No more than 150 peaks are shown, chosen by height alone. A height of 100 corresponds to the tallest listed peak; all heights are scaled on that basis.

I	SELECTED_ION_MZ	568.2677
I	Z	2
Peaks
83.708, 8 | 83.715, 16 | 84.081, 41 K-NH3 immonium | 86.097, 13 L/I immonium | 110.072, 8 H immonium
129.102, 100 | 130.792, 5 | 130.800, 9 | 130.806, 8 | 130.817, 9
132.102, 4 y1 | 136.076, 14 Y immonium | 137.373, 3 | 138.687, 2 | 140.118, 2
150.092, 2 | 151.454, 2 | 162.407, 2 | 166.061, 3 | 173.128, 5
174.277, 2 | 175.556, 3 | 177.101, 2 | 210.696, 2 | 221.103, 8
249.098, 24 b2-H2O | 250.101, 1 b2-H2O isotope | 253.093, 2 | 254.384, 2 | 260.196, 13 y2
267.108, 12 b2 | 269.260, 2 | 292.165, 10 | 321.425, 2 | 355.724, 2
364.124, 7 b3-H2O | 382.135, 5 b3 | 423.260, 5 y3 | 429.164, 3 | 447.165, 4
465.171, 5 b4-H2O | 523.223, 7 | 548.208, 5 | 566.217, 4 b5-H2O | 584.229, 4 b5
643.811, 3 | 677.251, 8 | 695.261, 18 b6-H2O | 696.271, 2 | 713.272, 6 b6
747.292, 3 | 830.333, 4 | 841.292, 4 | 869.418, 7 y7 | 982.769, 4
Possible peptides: {"EHDTTEYKL": 0.99}
PTMs: none | Molecular formula: C49H74N12O19 | Theoretical neutral mass: 1134.5193 Da | Error: +1.3 ppm | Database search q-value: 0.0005 | Measured neutral mass: 1134.521 Da

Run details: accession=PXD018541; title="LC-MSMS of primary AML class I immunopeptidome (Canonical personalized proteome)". This sample is of Homo sapiens origin. Recorded for this sample: material: leukemic blasts; clinical group: acute myeloid leukemia; extract: MHC class I peptides. Undigested sample; no protease applied. MS instrument: Q Exactive HF.